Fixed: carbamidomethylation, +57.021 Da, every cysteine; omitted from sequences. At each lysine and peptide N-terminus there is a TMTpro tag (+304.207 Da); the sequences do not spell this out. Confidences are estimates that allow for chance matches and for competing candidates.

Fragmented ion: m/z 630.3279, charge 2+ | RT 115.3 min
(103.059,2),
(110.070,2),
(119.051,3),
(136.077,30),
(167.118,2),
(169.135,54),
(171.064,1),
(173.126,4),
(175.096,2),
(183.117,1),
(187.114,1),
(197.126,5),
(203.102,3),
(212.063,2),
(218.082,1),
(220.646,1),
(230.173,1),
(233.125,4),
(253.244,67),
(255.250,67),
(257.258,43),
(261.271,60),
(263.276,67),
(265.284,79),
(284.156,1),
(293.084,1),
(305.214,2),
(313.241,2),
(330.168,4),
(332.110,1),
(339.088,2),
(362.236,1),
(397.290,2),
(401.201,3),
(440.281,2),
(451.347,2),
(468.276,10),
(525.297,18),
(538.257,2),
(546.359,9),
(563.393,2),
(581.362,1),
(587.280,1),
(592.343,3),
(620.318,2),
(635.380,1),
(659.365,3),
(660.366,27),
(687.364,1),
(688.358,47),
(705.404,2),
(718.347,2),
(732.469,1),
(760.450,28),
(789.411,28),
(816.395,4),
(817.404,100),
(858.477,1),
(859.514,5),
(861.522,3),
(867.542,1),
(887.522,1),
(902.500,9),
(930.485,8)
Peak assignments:
| m/z | ion |
|---|---|
| 330.168 | y3 +PVD |
| 468.276 | b1 +Y |
| 525.297 | b2 +G |
| 688.358 | b3 +Y |
| 817.404 | b4 +E |
| 930.485 | b5 +I |
| 440.281 | a1 |
| 660.366 | a3 |
| 789.411 | a4 |
| 136.077 | Imm-Y |
| 305.214 | tag ion |
Candidate: YGYEIPVD
Reliability: 0.90
Monoisotopic mass: 1258.6406 Da; Error: +0.5 ppm; Backbone bonds with an ion: 5 of 7; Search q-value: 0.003; Neutral mass: 1258.641 Da; Termini: one end was not made by the enzyme; Order not fixed by the main ion series: P6-D8

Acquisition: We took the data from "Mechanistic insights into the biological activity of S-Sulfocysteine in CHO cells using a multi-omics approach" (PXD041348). Sample from Cricetulus griseus. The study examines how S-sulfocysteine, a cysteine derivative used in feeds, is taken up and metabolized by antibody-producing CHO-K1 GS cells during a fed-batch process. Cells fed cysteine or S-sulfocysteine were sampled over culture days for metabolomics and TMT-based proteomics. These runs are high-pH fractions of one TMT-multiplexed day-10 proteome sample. Experimental condition: run type: fraction series; strain: CHO-K1 GS; material: cells; extract: tryptic peptides, high pH reversed-phase fraction; fraction: fraction 1. Proteins were proteolysed with trypsin. Note that the instrument was timsTOF Pro.